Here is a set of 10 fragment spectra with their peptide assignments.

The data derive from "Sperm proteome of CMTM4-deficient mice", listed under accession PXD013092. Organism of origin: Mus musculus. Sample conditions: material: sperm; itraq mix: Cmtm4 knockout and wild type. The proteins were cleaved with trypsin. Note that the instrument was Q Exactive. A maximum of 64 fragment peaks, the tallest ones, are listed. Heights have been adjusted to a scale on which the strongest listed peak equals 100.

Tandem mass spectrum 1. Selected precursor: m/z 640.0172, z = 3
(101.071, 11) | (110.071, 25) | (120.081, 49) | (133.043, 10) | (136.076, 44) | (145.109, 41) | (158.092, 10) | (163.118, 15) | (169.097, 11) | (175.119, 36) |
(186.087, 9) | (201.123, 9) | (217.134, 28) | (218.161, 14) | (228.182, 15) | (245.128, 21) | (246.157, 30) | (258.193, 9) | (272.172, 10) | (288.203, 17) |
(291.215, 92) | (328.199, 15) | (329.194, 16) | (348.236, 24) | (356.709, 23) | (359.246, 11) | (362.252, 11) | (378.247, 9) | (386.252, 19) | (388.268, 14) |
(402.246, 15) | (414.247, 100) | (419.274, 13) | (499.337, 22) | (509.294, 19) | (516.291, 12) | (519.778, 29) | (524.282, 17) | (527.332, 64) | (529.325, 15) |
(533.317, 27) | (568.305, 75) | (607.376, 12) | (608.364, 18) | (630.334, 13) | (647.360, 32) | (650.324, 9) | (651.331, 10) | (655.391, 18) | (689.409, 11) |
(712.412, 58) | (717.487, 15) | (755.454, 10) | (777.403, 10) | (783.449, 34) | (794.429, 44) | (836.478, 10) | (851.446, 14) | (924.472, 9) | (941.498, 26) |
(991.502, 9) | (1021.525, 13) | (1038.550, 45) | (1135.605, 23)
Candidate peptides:
1) (itraq4)-TPAIQGAPPFFNNQK(itraq4): 99%
Elemental formula: C83[13C]6H136N22[15N]2O23
Calculated mass: 1917.0352 Da
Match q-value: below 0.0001
Assigned peaks:
- 101.071: immonium Q
- 120.081: immonium F
- 145.109: tag ion
- 158.092: internal QG-CO
- 169.097: internal PA
- 186.087: internal QG
- 217.134: internal PF-CO
- 218.161: a1
- 245.128: internal PF
- 246.157: b1
- 291.215: y1
- 386.252: a3
- 402.246: y2-NH3
- 414.247: b3
- 419.274: y2
- 499.337: a4
- 516.291: y3-NH3
- 519.778: y7++
- 527.332: b4
- 533.317: y3
- 568.305: y8++
- 630.334: y4-NH3
- 647.360: y4
- 655.391: b5
- 712.412: b6
- 755.454: a7
- 777.403: y5-NH3
- 783.449: b7
- 794.429: y5
- 924.472: y6-NH3
- 941.498: y6
- 1021.525: y7-NH3
- 1038.550: y7
- 1135.605: y8

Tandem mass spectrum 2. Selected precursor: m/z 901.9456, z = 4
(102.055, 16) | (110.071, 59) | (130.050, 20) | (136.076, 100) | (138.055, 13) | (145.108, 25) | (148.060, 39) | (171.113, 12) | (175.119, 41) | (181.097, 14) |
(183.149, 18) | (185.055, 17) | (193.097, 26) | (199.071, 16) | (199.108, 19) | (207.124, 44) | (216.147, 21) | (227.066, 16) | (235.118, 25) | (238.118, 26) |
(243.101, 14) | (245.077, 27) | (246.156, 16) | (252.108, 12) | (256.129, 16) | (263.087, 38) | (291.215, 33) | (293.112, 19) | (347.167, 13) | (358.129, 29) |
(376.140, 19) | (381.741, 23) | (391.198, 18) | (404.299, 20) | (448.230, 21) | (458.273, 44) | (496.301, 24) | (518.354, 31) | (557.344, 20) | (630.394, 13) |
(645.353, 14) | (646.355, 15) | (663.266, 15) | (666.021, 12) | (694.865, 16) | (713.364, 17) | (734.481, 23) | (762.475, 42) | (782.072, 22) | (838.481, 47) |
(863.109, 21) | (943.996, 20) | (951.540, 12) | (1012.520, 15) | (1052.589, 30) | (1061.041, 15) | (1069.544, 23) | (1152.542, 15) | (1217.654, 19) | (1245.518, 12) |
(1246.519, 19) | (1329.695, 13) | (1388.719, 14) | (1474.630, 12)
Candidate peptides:
1) (itraq4)-TK(itraq4)PFPWGDGNHTLFHNPHVNPLPTGYEDE: 90%
Elemental formula: C160[13C]6H234N42[15N]2O47
Calculated mass: 3603.7415 Da
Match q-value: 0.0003
Assigned peaks:
- 102.055: immonium E
- 110.071: immonium H
- 130.050: y1-H2O
- 136.076: immonium Y
- 145.108: tag ion
- 148.060: y1
- 238.118: internal PTG-H2O
- 245.077: y2-H2O
- 246.156: b1
- 256.129: internal PTG
- 263.087: y2
- 381.741: b4++
- 448.230: internal NPHV
- 518.354: b2
- 663.266: internal PTGYED
- 694.865: b10++
- 713.364: b16+++
- 734.481: a4
- 762.475: b4
- 943.996: b14++
- 1012.520: b15++
- 1069.544: b16++
- 1217.654: b8
- 1388.719: b10

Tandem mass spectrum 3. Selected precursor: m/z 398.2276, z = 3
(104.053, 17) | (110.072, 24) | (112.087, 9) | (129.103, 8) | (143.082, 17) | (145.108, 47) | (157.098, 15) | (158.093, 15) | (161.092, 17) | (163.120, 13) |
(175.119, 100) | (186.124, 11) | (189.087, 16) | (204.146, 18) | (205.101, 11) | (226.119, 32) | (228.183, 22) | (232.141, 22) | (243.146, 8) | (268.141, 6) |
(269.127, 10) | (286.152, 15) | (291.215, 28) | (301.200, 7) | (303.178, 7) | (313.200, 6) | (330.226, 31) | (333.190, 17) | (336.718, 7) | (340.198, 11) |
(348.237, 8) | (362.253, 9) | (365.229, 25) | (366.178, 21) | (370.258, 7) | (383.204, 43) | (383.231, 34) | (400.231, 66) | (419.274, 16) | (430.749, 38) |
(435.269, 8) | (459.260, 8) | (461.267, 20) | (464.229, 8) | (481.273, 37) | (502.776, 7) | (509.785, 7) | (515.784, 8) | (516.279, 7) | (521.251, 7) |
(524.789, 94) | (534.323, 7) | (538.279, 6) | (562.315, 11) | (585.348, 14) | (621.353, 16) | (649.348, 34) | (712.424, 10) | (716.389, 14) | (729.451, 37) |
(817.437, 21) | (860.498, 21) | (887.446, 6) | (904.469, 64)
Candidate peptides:
1) (itraq4)-STMGK(itraq4)PQR: 99%
Elemental formula: C44[13C]6H89N15[15N]2O14S
Calculated mass: 1191.6638 Da
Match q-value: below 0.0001
Assigned peaks:
- 104.053: immonium M
- 112.087: immonium R-NH3
- 145.108: tag ion
- 158.093: y1-NH3
- 175.119: y1
- 204.146: a1
- 232.141: b1
- 286.152: y2-NH3
- 303.178: y2
- 333.190: b2
- 336.718: y4++
- 365.229: y5++
- 383.204: y3-NH3
- 400.231: y3
- 430.749: y6++
- 461.267: internal MGK(itraq4)
- 464.229: b3
- 481.273: y7++
- 509.785: b7++
- 521.251: b4
- 562.315: internal TMGK(itraq4)
- 712.424: y5-NH3
- 729.451: y5
- 860.498: y6

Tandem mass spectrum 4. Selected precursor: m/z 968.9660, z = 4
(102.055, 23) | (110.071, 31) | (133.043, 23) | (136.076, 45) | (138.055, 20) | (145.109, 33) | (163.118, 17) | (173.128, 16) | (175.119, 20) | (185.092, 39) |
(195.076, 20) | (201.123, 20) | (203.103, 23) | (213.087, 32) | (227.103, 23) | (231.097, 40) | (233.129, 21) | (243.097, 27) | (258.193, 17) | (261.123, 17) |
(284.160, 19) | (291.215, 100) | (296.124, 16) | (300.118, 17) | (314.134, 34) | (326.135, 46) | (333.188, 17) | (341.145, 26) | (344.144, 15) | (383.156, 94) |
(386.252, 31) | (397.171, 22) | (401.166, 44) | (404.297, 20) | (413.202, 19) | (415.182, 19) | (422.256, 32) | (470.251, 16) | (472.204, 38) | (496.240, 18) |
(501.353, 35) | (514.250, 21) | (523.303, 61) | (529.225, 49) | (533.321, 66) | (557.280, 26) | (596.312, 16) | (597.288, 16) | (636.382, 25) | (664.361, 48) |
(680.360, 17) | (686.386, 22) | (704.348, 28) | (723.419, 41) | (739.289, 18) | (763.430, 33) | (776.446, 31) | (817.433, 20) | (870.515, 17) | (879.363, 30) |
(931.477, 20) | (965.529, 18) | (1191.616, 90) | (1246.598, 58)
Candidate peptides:
1) (ac)-AETGAGISETVTETTVTETTVTETTEPENQSLTMK(itraq4): 90%
Elemental formula: C157[13C]3H266N39[15N]O68S
Calculated mass: 3871.8378 Da
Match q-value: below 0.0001
Assigned peaks:
- 102.055: immonium E
- 145.109: tag ion
- 243.097: b2
- 291.215: y1
- 326.135: b3-H2O
- 341.145: internal PEN
- 344.144: b3
- 383.156: b4-H2O
- 401.166: b4
- 422.256: y2
- 472.204: b5
- 523.303: y3
- 529.225: b6
- 596.312: y9++
- 636.382: y4
- 723.419: y5
- 965.529: y7
- 1191.616: y9

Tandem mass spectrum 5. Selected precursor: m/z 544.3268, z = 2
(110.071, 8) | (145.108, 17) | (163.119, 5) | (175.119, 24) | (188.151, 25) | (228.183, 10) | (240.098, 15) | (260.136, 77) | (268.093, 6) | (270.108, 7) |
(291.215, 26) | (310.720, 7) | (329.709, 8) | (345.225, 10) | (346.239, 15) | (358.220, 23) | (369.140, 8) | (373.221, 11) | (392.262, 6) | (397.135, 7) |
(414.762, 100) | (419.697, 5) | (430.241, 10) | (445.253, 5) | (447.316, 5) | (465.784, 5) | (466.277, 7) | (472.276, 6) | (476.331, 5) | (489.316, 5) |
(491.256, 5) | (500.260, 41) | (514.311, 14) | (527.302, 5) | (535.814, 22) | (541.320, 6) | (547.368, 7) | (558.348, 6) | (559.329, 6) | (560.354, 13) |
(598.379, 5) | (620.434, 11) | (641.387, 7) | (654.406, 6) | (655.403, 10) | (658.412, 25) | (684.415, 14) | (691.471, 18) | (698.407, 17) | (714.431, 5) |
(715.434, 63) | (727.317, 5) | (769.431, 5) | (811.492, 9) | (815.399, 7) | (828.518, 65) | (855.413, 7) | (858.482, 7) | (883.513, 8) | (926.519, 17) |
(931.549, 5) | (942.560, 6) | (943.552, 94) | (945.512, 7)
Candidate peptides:
1) (itraq4)-DIGPNK(itraq4)R: 99%
Elemental formula: C41[13C]6H82N14[15N]2O13
Calculated mass: 1086.6389 Da
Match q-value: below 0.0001
Assigned peaks:
- 145.108: tag ion
- 175.119: y1
- 260.136: b1
- 329.709: y4++
- 345.225: a2
- 358.220: y5++
- 373.221: b2
- 414.762: y6++
- 430.241: b3
- 447.316: y2
- 535.814: precursor-NH3++
- 541.320: internal GPNK(itraq4)
- 641.387: y4-NH3
- 658.412: y4
- 698.407: y5-NH3
- 715.434: y5
- 811.492: y6-NH3
- 828.518: y6

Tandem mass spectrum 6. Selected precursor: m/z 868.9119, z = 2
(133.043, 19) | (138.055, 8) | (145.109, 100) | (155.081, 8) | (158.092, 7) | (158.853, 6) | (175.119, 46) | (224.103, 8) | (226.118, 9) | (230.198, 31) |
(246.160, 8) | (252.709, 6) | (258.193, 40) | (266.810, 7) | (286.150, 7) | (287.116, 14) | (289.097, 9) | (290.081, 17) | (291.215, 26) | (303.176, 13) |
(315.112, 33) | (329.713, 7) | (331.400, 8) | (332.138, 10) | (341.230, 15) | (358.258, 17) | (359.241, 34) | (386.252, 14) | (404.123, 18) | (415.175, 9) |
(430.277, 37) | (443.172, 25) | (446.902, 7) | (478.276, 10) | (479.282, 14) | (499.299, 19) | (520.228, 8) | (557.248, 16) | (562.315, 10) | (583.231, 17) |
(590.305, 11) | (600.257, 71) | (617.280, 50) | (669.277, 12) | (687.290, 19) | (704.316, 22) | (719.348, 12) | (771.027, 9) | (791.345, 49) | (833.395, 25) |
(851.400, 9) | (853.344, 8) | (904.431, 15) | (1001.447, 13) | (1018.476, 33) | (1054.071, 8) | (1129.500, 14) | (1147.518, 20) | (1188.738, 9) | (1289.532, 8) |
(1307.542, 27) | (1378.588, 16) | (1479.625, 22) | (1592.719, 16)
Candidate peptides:
1) (itraq4)-ITAC(cam)ENLSSPGC(cam)QR: 99%
Elemental formula: C66[13C]3H117N22[15N]O25S2
Calculated mass: 1735.8103 Da
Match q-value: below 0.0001
Assigned peaks:
- 133.043: immonium C(cam)
- 145.109: tag ion
- 155.081: internal PG
- 158.092: y1-NH3
- 175.119: y1
- 230.198: a1
- 258.193: b1
- 286.150: y2-NH3
- 289.097: internal C(cam)Q
- 290.081: internal C(cam)E
- 303.176: y2
- 315.112: internal PGC(cam)
- 341.230: b2-H2O
- 359.241: b2
- 404.123: internal C(cam)EN
- 430.277: b3
- 443.172: internal PGC(cam)Q
- 520.228: y4
- 562.315: a4
- 590.305: b4
- 600.257: y5-NH3
- 617.280: y5
- 687.290: y6-NH3
- 704.316: y6
- 719.348: b5
- 791.345: y7
- 833.395: b6
- 904.431: y8
- 1001.447: y9-NH3
- 1018.476: y9
- 1129.500: y10-H2O
- 1147.518: y10
- 1289.532: y11-H2O
- 1307.542: y11
- 1378.588: y12
- 1479.625: y13

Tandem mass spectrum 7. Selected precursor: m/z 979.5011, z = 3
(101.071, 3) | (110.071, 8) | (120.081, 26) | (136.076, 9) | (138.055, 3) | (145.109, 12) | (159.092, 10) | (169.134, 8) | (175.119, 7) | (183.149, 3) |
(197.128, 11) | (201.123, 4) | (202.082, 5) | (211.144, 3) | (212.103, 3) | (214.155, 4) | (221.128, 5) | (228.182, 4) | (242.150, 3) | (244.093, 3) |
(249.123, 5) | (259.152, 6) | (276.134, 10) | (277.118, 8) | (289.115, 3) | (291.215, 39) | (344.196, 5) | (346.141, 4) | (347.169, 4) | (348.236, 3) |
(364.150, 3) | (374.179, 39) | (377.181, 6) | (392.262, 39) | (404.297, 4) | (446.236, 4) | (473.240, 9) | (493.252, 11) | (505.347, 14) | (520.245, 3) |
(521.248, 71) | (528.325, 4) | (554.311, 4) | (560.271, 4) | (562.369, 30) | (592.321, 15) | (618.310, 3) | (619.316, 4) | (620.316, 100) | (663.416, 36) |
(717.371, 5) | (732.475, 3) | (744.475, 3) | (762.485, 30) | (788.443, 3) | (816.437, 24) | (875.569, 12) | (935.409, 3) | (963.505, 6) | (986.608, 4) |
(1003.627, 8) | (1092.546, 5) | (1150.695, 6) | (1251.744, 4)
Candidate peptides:
1) (itraq4)-NDFVPVFESSSNSMTFQIVTGLTK(itraq4): 99%
Elemental formula: C126[13C]6H206N30[15N]2O41S
Calculated mass: 2935.4881 Da
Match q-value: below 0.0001
Assigned peaks:
- 101.071: immonium Q
- 120.081: immonium F
- 145.109: tag ion
- 169.134: internal VP-CO
- 197.128: internal VP
- 201.123: internal VT
- 202.082: internal SN
- 214.155: internal QI-CO
- 221.128: internal TF-CO
- 242.150: internal QI
- 249.123: internal TF
- 259.152: b1
- 276.134: internal FQ
- 277.118: internal FE
- 289.115: internal SSN
- 291.215: y1
- 344.196: internal FVP
- 346.141: internal FES-H2O
- 364.150: internal FES
- 374.179: b2
- 377.181: internal TFQ
- 392.262: y2
- 473.240: internal PVFE
- 493.252: a3
- 505.347: y3
- 521.248: b3
- 560.271: internal PVFES
- 562.369: y4
- 592.321: a4
- 620.316: b4
- 663.416: y5
- 717.371: b5
- 744.475: y6-H2O
- 762.485: y6
- 788.443: a6
- 816.437: b6
- 875.569: y7
- 963.505: b7
- 986.608: y8-NH3
- 1003.627: y8
- 1092.546: b8
- 1150.695: y9
- 1251.744: y10

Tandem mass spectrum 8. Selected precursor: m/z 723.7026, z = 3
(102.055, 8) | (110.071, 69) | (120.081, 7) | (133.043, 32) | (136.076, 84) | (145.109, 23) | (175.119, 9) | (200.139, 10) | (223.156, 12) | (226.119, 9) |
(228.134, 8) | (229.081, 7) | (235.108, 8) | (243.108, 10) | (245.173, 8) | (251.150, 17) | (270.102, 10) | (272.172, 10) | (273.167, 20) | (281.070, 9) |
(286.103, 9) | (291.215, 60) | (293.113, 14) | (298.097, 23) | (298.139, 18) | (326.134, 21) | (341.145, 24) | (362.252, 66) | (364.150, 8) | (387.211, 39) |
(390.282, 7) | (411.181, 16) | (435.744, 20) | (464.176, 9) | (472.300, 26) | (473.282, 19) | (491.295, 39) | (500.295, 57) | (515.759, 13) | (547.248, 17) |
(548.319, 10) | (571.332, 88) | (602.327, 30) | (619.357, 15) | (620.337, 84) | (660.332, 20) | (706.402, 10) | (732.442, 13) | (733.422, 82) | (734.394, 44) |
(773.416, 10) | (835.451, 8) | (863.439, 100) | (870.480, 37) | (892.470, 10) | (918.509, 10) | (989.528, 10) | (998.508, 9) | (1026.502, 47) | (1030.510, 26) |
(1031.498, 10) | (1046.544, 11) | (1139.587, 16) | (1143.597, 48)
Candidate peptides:
1) (itraq4)-QNIAYEYLC(cam)HLEEAK(itraq4): 99%
Elemental formula: C91[13C]6H149N23[15N]2O29S
Calculated mass: 2168.0816 Da
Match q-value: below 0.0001
Assigned peaks:
- 102.055: immonium E
- 110.071: immonium H
- 133.043: immonium C(cam)
- 136.076: immonium Y
- 145.109: tag ion
- 200.139: internal NI-CO
- 223.156: internal HL-CO
- 228.134: internal NI
- 235.108: internal AY
- 245.173: a1
- 251.150: internal HL
- 270.102: internal C(cam)H-CO
- 273.167: b1
- 291.215: y1
- 293.113: internal YE
- 298.097: internal C(cam)H
- 362.252: y2
- 364.150: internal AYE
- 387.211: b2
- 411.181: internal LC(cam)H
- 435.744: y6++
- 472.300: a3
- 473.282: y3-H2O
- 491.295: y3
- 500.295: b3
- 515.759: y7++
- 571.332: b4
- 602.327: y4-H2O
- 620.337: y4
- 706.402: a5
- 733.422: y5
- 734.394: b5
- 863.439: b6
- 870.480: y6
- 998.508: a7
- 1026.502: b7
- 1030.510: y7
- 1139.587: b8
- 1143.597: y8

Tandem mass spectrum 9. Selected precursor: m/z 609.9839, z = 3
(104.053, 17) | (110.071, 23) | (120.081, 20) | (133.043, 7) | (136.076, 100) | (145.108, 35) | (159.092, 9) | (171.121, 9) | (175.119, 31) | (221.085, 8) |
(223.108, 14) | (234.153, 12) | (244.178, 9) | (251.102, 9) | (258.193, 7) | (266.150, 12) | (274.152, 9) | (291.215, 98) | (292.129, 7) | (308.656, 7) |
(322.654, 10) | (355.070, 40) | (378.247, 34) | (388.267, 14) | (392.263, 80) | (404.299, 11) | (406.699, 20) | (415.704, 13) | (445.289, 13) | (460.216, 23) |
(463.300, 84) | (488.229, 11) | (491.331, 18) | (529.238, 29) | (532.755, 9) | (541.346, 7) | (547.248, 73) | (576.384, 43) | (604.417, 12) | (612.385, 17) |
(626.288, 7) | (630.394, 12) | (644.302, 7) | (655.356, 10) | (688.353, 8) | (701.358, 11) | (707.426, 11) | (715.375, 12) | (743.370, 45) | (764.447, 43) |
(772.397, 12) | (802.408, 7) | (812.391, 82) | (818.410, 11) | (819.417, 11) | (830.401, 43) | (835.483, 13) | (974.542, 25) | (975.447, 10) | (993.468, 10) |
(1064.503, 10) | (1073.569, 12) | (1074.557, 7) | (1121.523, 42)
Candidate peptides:
1) (itraq4)-EGESPVSYAGMLATK(itraq4): 99%
Elemental formula: C74[13C]6H130N18[15N]2O26S
Calculated mass: 1826.9328 Da
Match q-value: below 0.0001
Assigned peaks:
- 104.053: immonium M
- 136.076: immonium Y
- 145.108: tag ion
- 223.108: internal SY-CO
- 251.102: internal SY
- 274.152: b1
- 291.215: y1
- 292.129: internal YAG
- 392.263: y2
- 445.289: y3-H2O
- 460.216: b3
- 463.300: y3
- 529.238: b4-H2O
- 547.248: b4
- 576.384: y4
- 626.288: b5-H2O
- 644.302: b5
- 707.426: y5
- 715.375: a6
- 743.370: b6
- 764.447: y6
- 802.408: a7
- 812.391: b7-H2O
- 830.401: b7
- 835.483: y7
- 975.447: b8-H2O
- 993.468: b8
- 1064.503: b9
- 1121.523: b10

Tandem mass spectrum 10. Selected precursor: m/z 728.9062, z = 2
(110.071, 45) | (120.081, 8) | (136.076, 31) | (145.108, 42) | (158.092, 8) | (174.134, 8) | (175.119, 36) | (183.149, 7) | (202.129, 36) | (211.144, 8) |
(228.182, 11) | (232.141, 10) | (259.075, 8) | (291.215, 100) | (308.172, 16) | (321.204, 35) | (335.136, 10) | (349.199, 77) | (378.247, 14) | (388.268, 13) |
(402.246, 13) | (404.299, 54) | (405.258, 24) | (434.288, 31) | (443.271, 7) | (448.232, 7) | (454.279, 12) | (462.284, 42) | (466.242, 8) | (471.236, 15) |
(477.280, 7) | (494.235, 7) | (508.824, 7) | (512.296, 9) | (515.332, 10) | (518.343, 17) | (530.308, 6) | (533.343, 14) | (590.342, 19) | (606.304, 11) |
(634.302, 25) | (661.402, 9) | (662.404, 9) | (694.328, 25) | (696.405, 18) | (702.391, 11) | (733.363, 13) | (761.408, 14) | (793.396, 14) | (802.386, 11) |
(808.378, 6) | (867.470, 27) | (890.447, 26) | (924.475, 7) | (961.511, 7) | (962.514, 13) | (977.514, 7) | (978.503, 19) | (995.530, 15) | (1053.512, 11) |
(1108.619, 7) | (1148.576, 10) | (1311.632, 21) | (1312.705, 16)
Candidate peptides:
1) (itraq4)-GFIQGNYEIK(itraq4): 99%
Elemental formula: C62[13C]6H105N15[15N]2O18
Calculated mass: 1455.7965 Da
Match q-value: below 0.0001
Assigned peaks:
- 120.081: immonium F
- 136.076: immonium Y
- 145.108: tag ion
- 174.134: a1
- 202.129: b1
- 291.215: y1
- 321.204: a2
- 335.136: internal GNY
- 349.199: b2
- 404.299: y2
- 434.288: a3
- 462.284: b3
- 515.332: y3-H2O
- 533.343: y3
- 590.342: b4
- 696.405: y4
- 761.408: b6
- 867.470: y6
- 924.475: b7
- 977.514: y7-H2O
- 978.503: y7-NH3
- 995.530: y7
- 1053.512: b8
- 1108.619: y8
- 1148.576: b9-H2O